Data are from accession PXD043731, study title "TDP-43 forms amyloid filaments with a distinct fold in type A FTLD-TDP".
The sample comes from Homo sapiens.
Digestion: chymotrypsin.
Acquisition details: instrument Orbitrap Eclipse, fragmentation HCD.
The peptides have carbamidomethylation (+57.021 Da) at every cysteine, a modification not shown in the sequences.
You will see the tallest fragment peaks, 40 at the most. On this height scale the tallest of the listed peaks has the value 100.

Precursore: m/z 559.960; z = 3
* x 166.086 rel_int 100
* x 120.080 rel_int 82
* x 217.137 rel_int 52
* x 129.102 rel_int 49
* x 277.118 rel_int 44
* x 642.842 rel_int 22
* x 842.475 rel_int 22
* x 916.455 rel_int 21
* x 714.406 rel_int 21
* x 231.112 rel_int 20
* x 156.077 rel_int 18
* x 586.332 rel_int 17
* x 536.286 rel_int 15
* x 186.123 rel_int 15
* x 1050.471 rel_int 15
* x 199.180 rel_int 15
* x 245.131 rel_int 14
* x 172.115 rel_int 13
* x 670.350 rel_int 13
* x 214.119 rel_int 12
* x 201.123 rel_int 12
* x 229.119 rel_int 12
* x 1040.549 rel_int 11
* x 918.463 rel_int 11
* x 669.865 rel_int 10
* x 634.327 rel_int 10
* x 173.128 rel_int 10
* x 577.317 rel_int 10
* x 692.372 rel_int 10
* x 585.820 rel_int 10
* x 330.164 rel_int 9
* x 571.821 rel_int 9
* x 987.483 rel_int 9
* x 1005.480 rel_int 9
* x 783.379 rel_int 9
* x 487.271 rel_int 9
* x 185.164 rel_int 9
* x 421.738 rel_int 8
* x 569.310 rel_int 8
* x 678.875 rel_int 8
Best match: MIKNVQKNDVNVEF
Posterior probability: 99%
Mods: none
Elemental formula: C73H120N20O23S
Theoretical neutral mass: 1676.8556 Da
Explained intensity: 63%
Cleavages seen: 10 of 13
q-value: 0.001
Residues whose order the peaks leave open: M1-I2, K3-N4, N8-D9
What each peak is:
m/z 166.086: y1
m/z 120.080: immonium F
m/z 217.137: a2
m/z 277.118: y2-H2O
m/z 642.842: b11^2
m/z 842.475: b7
m/z 714.406: b6
m/z 586.332: b5
m/z 536.286: b9^2
m/z 186.123: NV-CO internal
m/z 245.131: b2
m/z 214.119: NV internal
m/z 201.123: VE-CO internal
m/z 229.119: VE internal
m/z 634.327: b11-NH3^2
m/z 692.372: b12^2
m/z 585.820: b10^2
m/z 487.271: b4
m/z 569.310: b5-NH3